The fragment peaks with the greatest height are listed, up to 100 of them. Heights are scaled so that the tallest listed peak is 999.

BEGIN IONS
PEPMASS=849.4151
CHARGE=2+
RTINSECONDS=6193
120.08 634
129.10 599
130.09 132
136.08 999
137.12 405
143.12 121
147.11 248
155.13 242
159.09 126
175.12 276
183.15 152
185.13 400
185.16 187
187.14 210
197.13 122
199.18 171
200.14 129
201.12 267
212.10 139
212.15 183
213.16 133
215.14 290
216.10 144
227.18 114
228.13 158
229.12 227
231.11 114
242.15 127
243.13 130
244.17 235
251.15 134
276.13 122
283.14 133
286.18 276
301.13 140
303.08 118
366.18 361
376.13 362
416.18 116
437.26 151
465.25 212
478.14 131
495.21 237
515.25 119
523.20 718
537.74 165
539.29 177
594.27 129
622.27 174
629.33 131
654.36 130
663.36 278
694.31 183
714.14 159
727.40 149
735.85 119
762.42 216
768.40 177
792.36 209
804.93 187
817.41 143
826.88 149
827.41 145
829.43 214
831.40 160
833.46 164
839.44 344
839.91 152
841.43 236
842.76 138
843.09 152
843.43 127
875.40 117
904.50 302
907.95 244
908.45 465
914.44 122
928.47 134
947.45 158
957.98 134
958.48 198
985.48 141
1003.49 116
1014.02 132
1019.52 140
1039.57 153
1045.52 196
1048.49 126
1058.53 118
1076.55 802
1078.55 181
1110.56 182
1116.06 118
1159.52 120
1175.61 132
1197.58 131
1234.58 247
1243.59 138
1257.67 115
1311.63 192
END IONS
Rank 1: C[Nethylmaleimide]FFVGDAAGR[Label:13C(6)15N(4)]PETGK[Label:13C(6)15N(2)]
Certainty: 90%
Modifications: N-ethylmaleimide on C1, a heavy SILAC label on R10 and a heavy SILAC label on K15
Chemical formula: C62[13C]12H110N14[15N]6O23S
Monoisotopic mass: 1696.7998 Da
Matched intensity: 25%
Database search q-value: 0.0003
Taxon: Drosophila melanogaster
Precursor neutral mass: 1696.816 Da
Fragment assignments:
ion	m/z
immonium F	120.08
y(1)-H2O	137.12
y(1)	155.13
y(2)	212.15
b(2)	376.13
a(3)	495.21
b(3)	523.20
y(5)	539.29
a(4)	594.27
b(4)	622.27
y(7)	762.42
y(8)	833.46
y(9)	904.50
y(10)	1019.52
y(11)-H2O	1058.53
y(11)	1076.55
b(10)	1159.52
y(12)	1175.61

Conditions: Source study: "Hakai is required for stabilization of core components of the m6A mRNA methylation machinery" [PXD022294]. This one is from Drosophila melanogaster. The digesting enzyme was trypsin. The instrument was Q Exactive Plus, and the fragmentation method was HCD.